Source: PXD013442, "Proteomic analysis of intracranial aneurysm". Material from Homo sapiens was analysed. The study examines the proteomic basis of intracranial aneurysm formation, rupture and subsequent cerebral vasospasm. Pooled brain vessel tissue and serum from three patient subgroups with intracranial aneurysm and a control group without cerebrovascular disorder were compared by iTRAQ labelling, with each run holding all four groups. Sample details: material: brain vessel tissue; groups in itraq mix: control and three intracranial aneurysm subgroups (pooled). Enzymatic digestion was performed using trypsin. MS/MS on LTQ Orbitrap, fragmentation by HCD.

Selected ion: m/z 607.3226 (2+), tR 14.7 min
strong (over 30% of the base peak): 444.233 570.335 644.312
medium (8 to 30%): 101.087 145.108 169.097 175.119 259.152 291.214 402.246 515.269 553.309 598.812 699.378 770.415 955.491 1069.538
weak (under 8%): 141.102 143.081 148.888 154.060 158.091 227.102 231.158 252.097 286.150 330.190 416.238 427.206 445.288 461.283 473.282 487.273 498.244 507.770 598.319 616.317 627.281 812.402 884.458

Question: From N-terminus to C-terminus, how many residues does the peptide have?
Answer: It has 10 residues.

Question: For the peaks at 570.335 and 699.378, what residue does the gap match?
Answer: Gap 129.043: glutamate (E), residue mass 129.043.

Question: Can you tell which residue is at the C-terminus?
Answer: R (arginine).

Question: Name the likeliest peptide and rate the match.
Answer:
1. (+144.10)-NANAEPAVQR (99%)

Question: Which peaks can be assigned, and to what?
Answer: 141.102 = int(PA-28) | 145.108 = cleaved tag | 158.091 = y1-17 | 169.097 = int(PA) | 175.119 = y1 | 227.102 = int(EP) | 231.158 = a1 | 259.152 = b1 | 286.150 = y2-17 | 330.190 = b2 | 402.246 = y3 | 416.238 = a3 | 427.206 = b3-17 | 444.233 = b3 | 473.282 = y4 | 487.273 = a4 | 498.244 = b4-17 | 515.269 = b4 | 553.309 = y5-17 | 570.335 = y5 | 598.319 = p-18^2+ | 598.812 = p-17^2+ | 616.317 = a5 | 627.281 = b5-17 | 644.312 = b5 | 699.378 = y6 | 770.415 = y7 | 812.402 = b7 | 884.458 = y8 | 955.491 = y9